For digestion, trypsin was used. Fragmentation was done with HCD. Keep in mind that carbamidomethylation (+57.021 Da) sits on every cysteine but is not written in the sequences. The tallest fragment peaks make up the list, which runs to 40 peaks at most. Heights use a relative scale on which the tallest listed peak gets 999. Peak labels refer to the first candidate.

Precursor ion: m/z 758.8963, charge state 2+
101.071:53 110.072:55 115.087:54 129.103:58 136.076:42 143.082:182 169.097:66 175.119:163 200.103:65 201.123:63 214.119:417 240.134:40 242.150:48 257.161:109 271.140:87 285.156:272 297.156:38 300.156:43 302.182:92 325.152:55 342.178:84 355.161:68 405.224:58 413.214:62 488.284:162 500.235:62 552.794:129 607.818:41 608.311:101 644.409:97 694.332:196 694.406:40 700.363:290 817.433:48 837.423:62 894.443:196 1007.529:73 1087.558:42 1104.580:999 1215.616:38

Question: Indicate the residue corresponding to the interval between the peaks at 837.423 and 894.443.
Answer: Spacing 57.020 -> glycine (G), residue mass 57.021.

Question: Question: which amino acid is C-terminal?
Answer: R (arginine).

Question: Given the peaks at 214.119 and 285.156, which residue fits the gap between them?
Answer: The gap equals 71.037 and corresponds to alanine (A), which has a residue mass of 71.037.

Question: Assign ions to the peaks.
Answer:
- Imm-Q, 101.071
- Imm-H, 110.072
- a2, 115.087
- b2, 143.082
- y1, 175.119
- int. AQ, 200.103
- b3, 214.119
- a4, 257.161
- int. AAQ, 271.140
- b4, 285.156
- int. AQP, 297.156
- int. DAL, 300.156
- int. AAAQ, 342.178
- int. PIGH, 405.224
- b5, 413.214
- y4, 488.284
- y10^2, 552.794
- y11-H2O^2, 607.818
- y11-NH3^2, 608.311
- y6, 700.363
- b9, 817.433
- y7, 837.423
- y8, 894.443
- y9, 1007.529
- y10-NH3, 1087.558
- y10, 1104.580
- y11-NH3, 1215.616

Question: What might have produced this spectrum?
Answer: AAAAQPIGHPDALER
Assignment confidence: 99%
Lower-ranked matches: none close

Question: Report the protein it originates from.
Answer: POLG alternative reading frame (POLGARF, A0A3B3IS91, Homo sapiens), residues 86 to 100.

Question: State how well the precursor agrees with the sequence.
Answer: Error in ppm: -0.9 (calculated m/z 758.8970).

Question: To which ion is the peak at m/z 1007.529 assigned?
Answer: m/z 1007.529 represents y9, namely the last 9 residues (IGHPDALER), charge 1+.

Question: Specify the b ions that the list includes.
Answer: b2, b3, b4, b5 and b9.